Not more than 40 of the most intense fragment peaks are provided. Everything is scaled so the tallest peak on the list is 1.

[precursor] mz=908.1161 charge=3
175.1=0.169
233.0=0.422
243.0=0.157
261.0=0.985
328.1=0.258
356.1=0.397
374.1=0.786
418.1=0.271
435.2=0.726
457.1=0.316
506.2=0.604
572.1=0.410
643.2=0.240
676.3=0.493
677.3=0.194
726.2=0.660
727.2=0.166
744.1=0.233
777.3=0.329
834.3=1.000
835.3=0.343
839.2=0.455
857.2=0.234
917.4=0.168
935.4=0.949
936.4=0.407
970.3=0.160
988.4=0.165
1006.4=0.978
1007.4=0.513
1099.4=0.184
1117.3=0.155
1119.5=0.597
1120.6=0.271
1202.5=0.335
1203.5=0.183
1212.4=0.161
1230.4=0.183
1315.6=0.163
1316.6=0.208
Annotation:
- 834.3: y8
- 261.0: b2
- 1006.4: y10
- 935.4: y9
- 374.1: b3
- 435.2: y3
- 506.2: y4
- 1119.5: y11
- 1007.4: y10 M+1
- 676.3: y6
- 233.0: a2
- 936.4: y9 M+1
- 835.3: y8 M+1
- 777.3: y7
- 418.1: y3-NH3
- 1120.6: y11 M+1
- 677.3: y6 M+1
- 1230.4: b11
- 175.1: y1
- 917.4: y9-H2O
- 988.4: y10-H2O
- 1212.4: b11-H2O
- 243.0: b2-H2O
Putative peptide: EMLLPDDEDATIIM[Oxidation]IATGTGIAPYR 99%
Theoretical neutral mass: 2721.3241 Da
Error: +0.9 ppm
Cleavages seen: 12 of 24
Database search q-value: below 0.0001
Taxon: Trichodesmium erythraeum
Order not fixed by the main ion series: E1-M2, L4-T11, I12-M14, G20-I21, P23-Y24

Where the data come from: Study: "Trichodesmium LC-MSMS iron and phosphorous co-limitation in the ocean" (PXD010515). The biological material was derived from Trichodesmium erythraeum IMS101. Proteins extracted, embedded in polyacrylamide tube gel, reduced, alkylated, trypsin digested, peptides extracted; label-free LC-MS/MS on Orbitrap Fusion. Recorded for this sample: strain: IMS101. Digestion protease: trypsin. The instrument was Orbitrap Fusion. Expect fragment mass errors of up to 0.5 m/z.